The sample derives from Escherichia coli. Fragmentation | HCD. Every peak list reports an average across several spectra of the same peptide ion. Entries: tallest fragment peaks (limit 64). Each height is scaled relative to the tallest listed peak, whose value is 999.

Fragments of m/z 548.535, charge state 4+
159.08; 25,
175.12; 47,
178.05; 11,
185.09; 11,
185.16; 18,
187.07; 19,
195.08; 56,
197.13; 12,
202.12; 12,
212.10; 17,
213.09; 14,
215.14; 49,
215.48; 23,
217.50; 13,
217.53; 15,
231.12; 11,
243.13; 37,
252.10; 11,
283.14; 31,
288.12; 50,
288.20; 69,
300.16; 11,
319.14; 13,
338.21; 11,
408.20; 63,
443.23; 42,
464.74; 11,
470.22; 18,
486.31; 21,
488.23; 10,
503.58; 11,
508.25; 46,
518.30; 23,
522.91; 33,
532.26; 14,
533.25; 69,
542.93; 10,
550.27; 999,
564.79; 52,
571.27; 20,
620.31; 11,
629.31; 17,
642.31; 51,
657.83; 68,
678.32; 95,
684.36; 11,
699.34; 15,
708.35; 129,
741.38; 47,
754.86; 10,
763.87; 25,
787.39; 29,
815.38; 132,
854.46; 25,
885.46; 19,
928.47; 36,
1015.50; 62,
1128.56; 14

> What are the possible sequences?
GTLFKTQTGELSIHC(cam)TELR [0.99]

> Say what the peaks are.
b2 at 159.08, y1 at 175.12, TGE internal at 288.12, y2 at 288.20, GEL internal at 300.16, y6²⁺ at 408.20, y7²⁺ at 464.74, y8²⁺ at 508.25, y4 at 518.30, y9²⁺ at 564.79, y10-H2O²⁺ at 620.31, y10²⁺ at 629.31, y11²⁺ at 657.83, y5 at 678.32, y12-H2O²⁺ at 699.34, y12²⁺ at 708.35, y13-NH3²⁺ at 763.87, y6 at 815.38, y7 at 928.47, y8 at 1015.50

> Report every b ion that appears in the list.
b2.

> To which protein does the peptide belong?
Lysine--tRNA ligase, heat inducible (lysU, P0A8N5), residues 126 to 144.

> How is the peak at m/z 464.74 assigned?
The peak at m/z 464.74 comes from y7²⁺, that is, the last 7 residues (IHCTELR), charge 2+.